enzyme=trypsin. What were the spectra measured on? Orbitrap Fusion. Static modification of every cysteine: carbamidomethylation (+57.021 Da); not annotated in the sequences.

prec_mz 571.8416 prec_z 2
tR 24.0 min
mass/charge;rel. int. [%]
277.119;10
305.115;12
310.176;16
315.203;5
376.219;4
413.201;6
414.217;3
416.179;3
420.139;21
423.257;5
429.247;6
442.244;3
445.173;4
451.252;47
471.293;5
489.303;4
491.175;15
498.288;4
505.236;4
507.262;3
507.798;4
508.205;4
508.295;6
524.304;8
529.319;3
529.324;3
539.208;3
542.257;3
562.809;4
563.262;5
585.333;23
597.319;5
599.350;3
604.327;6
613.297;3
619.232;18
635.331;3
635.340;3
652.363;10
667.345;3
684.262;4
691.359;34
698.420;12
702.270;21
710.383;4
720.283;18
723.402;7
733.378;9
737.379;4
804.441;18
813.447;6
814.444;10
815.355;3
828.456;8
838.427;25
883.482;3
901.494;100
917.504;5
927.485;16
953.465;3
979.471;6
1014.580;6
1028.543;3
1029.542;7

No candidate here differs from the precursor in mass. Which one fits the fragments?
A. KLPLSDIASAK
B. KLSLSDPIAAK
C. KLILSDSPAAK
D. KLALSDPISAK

A, which is KLPLSDIASAK. Tally of matched b and y ions: 9 for A, 4 for B, 4 for C and 4 for D.

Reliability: 0.99
Interpreted peaks:
m/z 376.219: y(4)+
m/z 489.303: y(5)+ +I
m/z 604.327: y(6)+ +D
m/z 691.359: y(7)+ +S
m/z 804.441: y(8)+ +L
m/z 901.494: y(9)+ +P
m/z 451.252: y(9)++
m/z 1014.580: y(10)+ +L
m/z 507.798: y(10)++
m/z 471.293: y(5)-H2O+
m/z 883.482: y(9)-H2O+
m/z 442.244: y(9)-H2O++
m/z 413.201: internal PLSD
m/z 597.319: internal PLSDIA